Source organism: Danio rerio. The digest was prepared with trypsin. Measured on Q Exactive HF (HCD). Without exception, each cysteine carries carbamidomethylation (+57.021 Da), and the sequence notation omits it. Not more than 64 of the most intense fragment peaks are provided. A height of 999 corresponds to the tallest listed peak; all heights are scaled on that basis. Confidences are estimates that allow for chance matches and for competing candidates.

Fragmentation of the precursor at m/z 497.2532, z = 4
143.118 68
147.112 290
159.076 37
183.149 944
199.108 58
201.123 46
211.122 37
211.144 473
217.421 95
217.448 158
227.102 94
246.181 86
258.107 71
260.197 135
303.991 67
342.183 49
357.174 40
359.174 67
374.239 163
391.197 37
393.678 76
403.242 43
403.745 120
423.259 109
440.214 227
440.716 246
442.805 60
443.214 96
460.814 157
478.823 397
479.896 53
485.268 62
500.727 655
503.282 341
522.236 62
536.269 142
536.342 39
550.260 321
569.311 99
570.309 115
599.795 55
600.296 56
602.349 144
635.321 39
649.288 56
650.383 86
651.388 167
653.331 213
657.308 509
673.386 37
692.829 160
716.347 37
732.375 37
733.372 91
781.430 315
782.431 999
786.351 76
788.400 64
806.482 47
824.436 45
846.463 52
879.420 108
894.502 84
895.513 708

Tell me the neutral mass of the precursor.
In daltons, 1984.984, from (m/z − 1.00728) × 4.

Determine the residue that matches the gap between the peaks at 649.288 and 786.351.
Delta = 137.063; match: histidine (H) (residue mass 137.059).

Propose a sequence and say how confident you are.
RDYVDHVDVVDAVEGAVK [99%]

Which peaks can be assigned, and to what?
147.112 → y1
246.181 → y2
258.107 → int EGA
357.174 → int AVEG
374.239 → y4
393.678 → b6^2
443.214 → b7^2
485.268 → y5-H2O
500.727 → b8^2
503.282 → y5
550.260 → b9^2
599.795 → b10^2
600.296 → b10^2 13C
602.349 → y6
649.288 → b5
657.308 → b11^2
673.386 → y7
692.829 → b12^2
786.351 → b6

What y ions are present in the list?
y1, y2, y4, y5, y6 and y7.